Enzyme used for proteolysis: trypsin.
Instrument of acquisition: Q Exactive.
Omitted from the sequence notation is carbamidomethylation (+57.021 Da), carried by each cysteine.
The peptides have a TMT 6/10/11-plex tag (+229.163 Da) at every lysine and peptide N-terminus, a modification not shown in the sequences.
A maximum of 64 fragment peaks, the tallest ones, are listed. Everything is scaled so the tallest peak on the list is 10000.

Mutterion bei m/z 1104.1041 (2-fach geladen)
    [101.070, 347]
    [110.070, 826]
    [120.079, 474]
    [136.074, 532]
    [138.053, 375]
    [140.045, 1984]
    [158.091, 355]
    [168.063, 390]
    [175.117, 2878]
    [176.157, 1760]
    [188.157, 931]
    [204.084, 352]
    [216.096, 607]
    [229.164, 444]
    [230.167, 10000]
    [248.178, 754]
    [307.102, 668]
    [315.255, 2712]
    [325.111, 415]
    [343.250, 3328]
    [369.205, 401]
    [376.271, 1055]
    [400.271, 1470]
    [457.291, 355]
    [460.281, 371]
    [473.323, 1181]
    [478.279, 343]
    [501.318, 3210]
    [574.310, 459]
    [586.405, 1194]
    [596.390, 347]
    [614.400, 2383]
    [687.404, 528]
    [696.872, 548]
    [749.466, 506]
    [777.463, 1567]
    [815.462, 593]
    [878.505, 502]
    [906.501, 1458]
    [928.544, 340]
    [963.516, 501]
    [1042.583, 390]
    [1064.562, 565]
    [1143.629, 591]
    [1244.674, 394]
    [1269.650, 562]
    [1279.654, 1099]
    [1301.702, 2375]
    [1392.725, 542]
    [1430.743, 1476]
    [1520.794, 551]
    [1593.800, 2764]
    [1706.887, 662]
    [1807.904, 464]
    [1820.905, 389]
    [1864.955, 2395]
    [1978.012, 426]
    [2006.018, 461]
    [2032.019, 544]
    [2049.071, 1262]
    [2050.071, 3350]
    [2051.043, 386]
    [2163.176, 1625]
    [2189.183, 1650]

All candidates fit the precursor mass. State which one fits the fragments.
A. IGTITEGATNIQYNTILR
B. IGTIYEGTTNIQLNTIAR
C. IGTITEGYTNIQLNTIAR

Best fit: B
Ion types: b and y; matched: 8 for A, 23 for B and 17 for C.

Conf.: 99%
Marked peaks: cleaved tag 230.167 | b1 343.250 | b3 501.318 | y1 175.117 | y14 1593.800 | a1 315.255 | y17 1864.955 | b4 614.400 | y12 1301.702 | b5 777.463 | y13 1430.743 | b2 400.271 | b6 906.501 | a4 586.405 | a3 473.323 | b10 1279.654 | y15 1706.887 | int TN 216.096 | y7 815.462 | y10 1143.629 | b8 1064.562 | b12 1520.794 | b11 1392.725 | imm. Y 136.074 | y6 687.404 | a5 749.466 | a6 878.505 | b7 963.516 | y11 1244.674 | y9 1042.583 | y4 460.281 | y1-NH3 158.091 | imm. Q 101.070 | b4-H2O 596.390 | y8 928.544